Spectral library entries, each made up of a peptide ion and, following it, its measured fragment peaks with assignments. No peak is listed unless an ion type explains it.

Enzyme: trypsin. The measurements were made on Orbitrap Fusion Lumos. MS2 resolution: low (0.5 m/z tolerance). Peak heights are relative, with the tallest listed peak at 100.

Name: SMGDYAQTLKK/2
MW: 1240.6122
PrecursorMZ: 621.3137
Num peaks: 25
104.05 5 immonium M
129.12 21 y1-H2O
136.02 14 immonium Y
147.14 10 y1
191.15 100 a2
219.16 30 b2
275.19 14 y2
363.25 3 a4
388.21 8 y3
391.05 11 b4
426.31 8 y7++
471.38 3 y4-H2O
489.36 16 y4
512.24 17 y9++
526.28 3 a5
577.61 12 y10++
600.38 5 y5-NH3
617.31 9 y5
618.21 5 y5 M+1
670.34 2 y6-H2O
688.43 30 y6
851.47 27 y7
852.39 3 y7 M+1
966.43 5 y8
1023.54 11 y9
Conf.: 99%